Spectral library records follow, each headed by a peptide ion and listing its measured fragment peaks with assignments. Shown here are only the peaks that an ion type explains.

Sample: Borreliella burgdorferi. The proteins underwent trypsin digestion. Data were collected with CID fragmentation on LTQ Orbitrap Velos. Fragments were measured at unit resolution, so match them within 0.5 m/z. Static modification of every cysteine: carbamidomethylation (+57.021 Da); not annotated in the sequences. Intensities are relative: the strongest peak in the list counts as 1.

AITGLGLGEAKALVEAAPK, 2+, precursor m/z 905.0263
1. 495.36: 0.11 "b_6-H2O"
2. 513.30: 0.12 "b_6"
3. 515.35: 0.15 "y_5"
4. 626.49: 0.09 "b_7"
5. 677.59: 0.43 "y_14^2"
6. 683.53: 0.11 "b_8"
7. 734.13: 0.16 "y_15^2"
8. 762.73: 0.33 "y_16^2"
9. 794.51: 0.11 "b_9-H2O"
10. 798.61: 0.44 "y_8"
11. 799.67: 0.18 "y_8+i"
12. 812.92: 0.63 "y_17^2"
13. 883.58: 0.15 "b_10"
14. 896.27: 0.96 "prec-H2O^2"
15. 926.56: 0.30 "y_9"
16. 927.62: 0.15 "y_9+i"
17. 997.63: 0.35 "y_10"
18. 998.62: 0.17 "y_10+i"
19. 1082.77: 0.16 "b_12"
20. 1126.63: 0.21 "y_11"
21. 1127.67: 0.10 "y_11+i"
22. 1183.64: 1.00 "y_12"
23. 1184.66: 0.58 "y_12+i"
24. 1195.70: 0.17 "b_13"
25. 1196.86: 0.12 "b_13+i"
26. 1294.73: 0.19 "b_14"
27. 1295.86: 0.15 "b_14+i"
28. 1296.78: 0.19 "y_13"
29. 1297.70: 0.12 "y_13+i"
30. 1353.74: 0.70 "y_14"
31. 1354.80: 0.32 "y_14+i"
32. 1423.83: 0.18 "b_15"
33. 1424.81: 0.15 "b_15+i"
34. 1494.85: 0.20 "b_16"
35. 1495.93: 0.10 "b_16+i"
36. 1547.83: 0.09 "b_17-H2O"
37. 1548.82: 0.10 "b_17-NH3"
38. 1565.92: 0.70 "b_17"
39. 1566.85: 0.57 "b_17+i"
Est. probability: 99%

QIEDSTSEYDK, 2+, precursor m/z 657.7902
1. 425.30: 0.03 "y_3"
2. 469.24: 0.02 "b_4-NH3"
3. 554.23: 0.02 "y_4"
4. 556.28: 0.03 "b_5-NH3"
5. 648.97: 1.00 "prec-H2O^2"
6. 742.39: 0.04 "y_6"
7. 829.35: 0.03 "y_7"
8. 830.51: 0.01 "y_7+i"
9. 1073.43: 0.05 "y_9"
10. 1074.43: 0.02 "y_9+i"
Est. probability: 99%

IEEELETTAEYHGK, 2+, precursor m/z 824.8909
1. 243.25: 0.04 "b_2"
2. 341.26: 0.08 "y_3"
3. 372.30: 0.07 "b_3"
4. 483.19: 0.10 "b_4-H2O"
5. 501.24: 0.16 "b_4"
6. 504.29: 0.23 "y_4"
7. 505.27: 0.05 "y_4+i"
8. 586.31: 0.05 "a_5"
9. 614.34: 0.09 "b_5"
10. 630.30: 0.08 "y_11-H2O^2"
11. 633.34: 0.22 "y_5"
12. 634.37: 0.05 "y_5+i"
13. 686.44: 0.06 "y_6-H2O"
14. 695.02: 0.34 "y_12-H2O^2"
15. 703.81: 0.36 "y_12^2"
16. 704.42: 0.55 "y_6"
17. 705.35: 0.10 "y_6+i"
18. 743.32: 0.16 "b_6"
19. 768.60: 0.16 "y_13^2"
20. 805.41: 0.46 "y_7"
21. 816.06: 1.00 "prec-H2O^2"
22. 888.42: 0.05 "y_8-H2O"
23. 906.45: 0.84 "y_8"
24. 907.45: 0.32 "y_8+i"
25. 927.35: 0.08 "b_8-H2O"
26. 998.42: 0.06 "b_9-H2O"
27. 1016.44: 0.07 "b_9"
28. 1017.43: 0.17 "y_9-H2O"
29. 1035.43: 0.82 "y_9"
30. 1036.44: 0.34 "y_9+i"
31. 1127.55: 0.06 "b_10-H2O"
32. 1130.61: 0.05 "y_10-H2O"
33. 1145.40: 0.09 "b_10"
34. 1148.57: 0.32 "y_10"
35. 1149.54: 0.21 "y_10+i"
36. 1277.54: 0.17 "y_11"
37. 1278.63: 0.09 "y_11+i"
38. 1406.65: 0.16 "y_12"
39. 1407.65: 0.10 "y_12+i"
40. 1445.65: 0.21 "b_12"
41. 1446.65: 0.14 "b_12+i"
Est. probability: 99%

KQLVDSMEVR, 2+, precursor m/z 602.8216
1. 274.27: 0.18 "y_2"
2. 469.32: 0.09 "b_4"
3. 529.89: 0.48 "y_9-H2O^2"
4. 566.39: 0.23 "b_5-H2O"
5. 567.29: 0.23 "b_5-NH3"
6. 568.16: 0.07 "b_5-NH3+i"
7. 584.32: 1.00 "b_5"
8. 594.08: 0.95 "prec-H2O^2"
9. 621.29: 0.29 "y_5"
10. 622.37: 0.07 "y_5+i"
11. 736.34: 0.23 "y_6"
12. 737.37: 0.09 "y_6+i"
13. 835.43: 0.30 "y_7"
14. 836.50: 0.10 "y_7+i"
15. 931.45: 0.25 "b_8"
16. 932.49: 0.08 "b_8+i"
17. 948.46: 0.39 "y_8"
18. 949.51: 0.16 "y_8+i"
19. 1058.49: 0.07 "y_9-H2O"
20. 1059.47: 0.12 "y_9-NH3"
21. 1076.50: 0.32 "y_9"
22. 1077.52: 0.16 "y_9+i"
Est. probability: 99%

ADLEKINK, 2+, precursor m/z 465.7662
1. 147.21: 0.02 "y_1"
2. 187.07: 0.03 "b_2"
3. 243.17: 0.04 "y_2-H2O"
4. 261.27: 0.04 "y_2"
5. 300.29: 0.03 "b_3"
6. 372.96: 1.00 "y_6^2"
7. 374.26: 0.10 "y_3"
8. 375.19: 0.02 "y_3+i"
9. 411.26: 0.02 "b_4-H2O"
10. 430.47: 0.29 "y_7^2"
11. 456.68: 0.38 "prec-H2O^2"
12. 502.30: 0.16 "y_4"
13. 503.36: 0.03 "y_4+i"
14. 557.40: 0.03 "b_5"
15. 613.37: 0.05 "y_5-H2O"
16. 631.42: 0.19 "y_5"
17. 632.44: 0.07 "y_5+i"
18. 652.41: 0.03 "b_6-H2O"
19. 670.46: 0.07 "b_6"
20. 671.42: 0.02 "b_6+i"
21. 727.45: 0.03 "y_6-NH3"
22. 744.44: 0.13 "y_6"
23. 745.50: 0.04 "y_6+i"
24. 784.36: 0.09 "b_7"
25. 785.43: 0.05 "b_7+i"
Est. probability: 99%